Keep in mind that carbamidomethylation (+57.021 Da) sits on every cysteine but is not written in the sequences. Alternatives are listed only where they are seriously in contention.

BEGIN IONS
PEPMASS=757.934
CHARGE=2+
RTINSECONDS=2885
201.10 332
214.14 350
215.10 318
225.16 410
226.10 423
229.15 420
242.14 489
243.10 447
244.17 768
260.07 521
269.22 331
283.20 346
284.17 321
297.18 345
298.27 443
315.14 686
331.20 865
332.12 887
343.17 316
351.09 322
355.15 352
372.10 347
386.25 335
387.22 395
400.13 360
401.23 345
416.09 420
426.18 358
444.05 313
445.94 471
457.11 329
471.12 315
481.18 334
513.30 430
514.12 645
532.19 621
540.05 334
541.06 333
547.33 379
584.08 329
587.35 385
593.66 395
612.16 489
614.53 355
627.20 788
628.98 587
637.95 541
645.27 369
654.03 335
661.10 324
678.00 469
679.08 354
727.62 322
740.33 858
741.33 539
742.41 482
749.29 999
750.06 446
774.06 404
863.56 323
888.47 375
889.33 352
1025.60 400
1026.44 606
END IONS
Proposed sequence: KLTFHDILTDALK
Confidence: high, 99%
Molecular formula: C70H115N17O20
Protein match: Long-chain-fatty-acid--CoA ligase (lcfA, P94547)
Measured neutral mass: 1513.853 Da
Order not shown by the fragments: K1-L2, D6-L8, T9-D10, L12-K13
What each peak is: 214.14 is a2, 242.14 is b2, 260.07 is y2, 315.14 is a3, 331.20 is y3, 343.17 is b3, 547.33 is y5, 627.20 is b5, 888.47 is y8, 1025.60 is y9

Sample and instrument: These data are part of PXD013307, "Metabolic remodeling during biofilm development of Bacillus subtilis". The biological source of the sample is Bacillus subtilis subsp. subtilis NCIB 3610 = ATCC 6051 = DSM 10. Conditions of this sample: strain: NCIB 3610; material: pellicle biofilm cells; time: 32 h. Protein cleavage by trypsin. Fragment ions were generated by HCD. MS2 resolution: low (0.5 m/z tolerance).